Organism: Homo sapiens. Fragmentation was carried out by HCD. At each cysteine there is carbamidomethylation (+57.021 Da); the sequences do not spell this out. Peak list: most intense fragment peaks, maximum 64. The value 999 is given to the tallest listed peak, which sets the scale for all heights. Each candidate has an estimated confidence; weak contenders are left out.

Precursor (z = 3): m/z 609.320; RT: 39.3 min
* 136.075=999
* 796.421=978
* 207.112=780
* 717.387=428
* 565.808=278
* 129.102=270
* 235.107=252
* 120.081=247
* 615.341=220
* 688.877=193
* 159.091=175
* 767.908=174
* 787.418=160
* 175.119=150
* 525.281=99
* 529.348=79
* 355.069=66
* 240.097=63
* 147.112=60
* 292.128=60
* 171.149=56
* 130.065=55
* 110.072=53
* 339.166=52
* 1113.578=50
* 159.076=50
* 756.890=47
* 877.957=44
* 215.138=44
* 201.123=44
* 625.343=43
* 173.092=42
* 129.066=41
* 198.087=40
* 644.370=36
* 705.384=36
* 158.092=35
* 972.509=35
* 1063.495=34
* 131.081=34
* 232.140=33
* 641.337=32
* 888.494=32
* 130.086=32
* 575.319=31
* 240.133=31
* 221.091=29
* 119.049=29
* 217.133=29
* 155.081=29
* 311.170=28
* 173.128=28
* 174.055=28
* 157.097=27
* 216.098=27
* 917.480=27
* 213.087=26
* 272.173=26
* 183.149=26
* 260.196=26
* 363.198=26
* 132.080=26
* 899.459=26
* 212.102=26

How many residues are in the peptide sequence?
17 residues long.

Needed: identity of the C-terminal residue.
That is arginine (R).

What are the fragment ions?
y1 +R (175.119), y2 +G (232.140), y5 +VVV (529.348), y6 +D (644.370), y10^2 (565.808), y11^2 +V (615.341), y12^2 +F (688.877), y13^2 +G (717.387), y14^2 +T (767.908), y15^2 +G (796.421), y16^2 +Y (877.957), b2 +AY (235.107), b3 +G (292.128), y1-NH3 (158.092), y10-NH3 (1113.578), y15-H2O^2 (787.418), a2 (207.112), internal VG-CO (129.102), internal GT-CO (131.081), internal VG (157.097), internal GT (159.076), internal GTG-H2O (198.087), internal GTG (216.098), internal YG (221.091), imm(F) (120.081), imm(Y) (136.075)

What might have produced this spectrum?
AYGTGFVGCLRDVVVGR
P(correct): 99%

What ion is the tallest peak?
The identity of the m/z 136.075 peak is imm(Y): the immonium ion of tyrosine.

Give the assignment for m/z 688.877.
m/z 688.877 is due to y12^2, that is, the last 12 residues (FVGCLRDVVVGR), charge 2+.

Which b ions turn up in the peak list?
b2 and b3.